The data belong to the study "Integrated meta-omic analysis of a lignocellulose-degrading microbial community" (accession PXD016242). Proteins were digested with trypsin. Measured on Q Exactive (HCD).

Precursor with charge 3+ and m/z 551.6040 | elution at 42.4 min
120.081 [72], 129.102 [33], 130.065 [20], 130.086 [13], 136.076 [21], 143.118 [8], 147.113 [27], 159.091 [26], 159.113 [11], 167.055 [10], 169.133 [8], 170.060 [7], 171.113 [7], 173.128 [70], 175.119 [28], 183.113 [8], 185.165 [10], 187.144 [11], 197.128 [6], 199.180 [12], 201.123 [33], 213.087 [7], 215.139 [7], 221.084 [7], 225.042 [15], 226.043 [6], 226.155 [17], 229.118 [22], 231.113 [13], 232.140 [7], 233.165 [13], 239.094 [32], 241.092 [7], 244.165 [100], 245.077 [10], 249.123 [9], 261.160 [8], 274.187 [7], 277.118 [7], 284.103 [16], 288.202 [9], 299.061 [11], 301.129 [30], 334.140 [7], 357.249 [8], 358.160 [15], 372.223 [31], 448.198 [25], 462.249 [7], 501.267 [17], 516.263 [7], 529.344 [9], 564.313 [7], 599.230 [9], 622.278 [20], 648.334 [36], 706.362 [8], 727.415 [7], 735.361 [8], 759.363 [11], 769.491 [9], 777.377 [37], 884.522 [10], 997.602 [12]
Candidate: WNFIESVEFEGAPK (secure, 99%)
PTMs: none
Mass error: +1.2 ppm
Share of listed intensity explained: 45%
Source protein: Beta-lactamase domain protein (Cthe_1485, A3DFI5)
Position in protein: 380-393
Species: Acetivibrio thermocellus
Order taken from the database: W1-N2, I4-V7, G11-A12
Ion assignments: 244.17 -> y2, 120.08 -> F immonium, 777.38 -> y7, 648.33 -> y6, 129.10 -> y1-H2O, 372.22 -> y4, 301.13 -> b2, 147.11 -> y1, 159.09 -> W immonium, 448.20 -> b3, 501.27 -> y5, 226.16 -> y2-H2O, 284.10 -> b2-NH3, 130.09 -> y1-NH3, 759.36 -> y7-H2O, 334.14 -> int FEG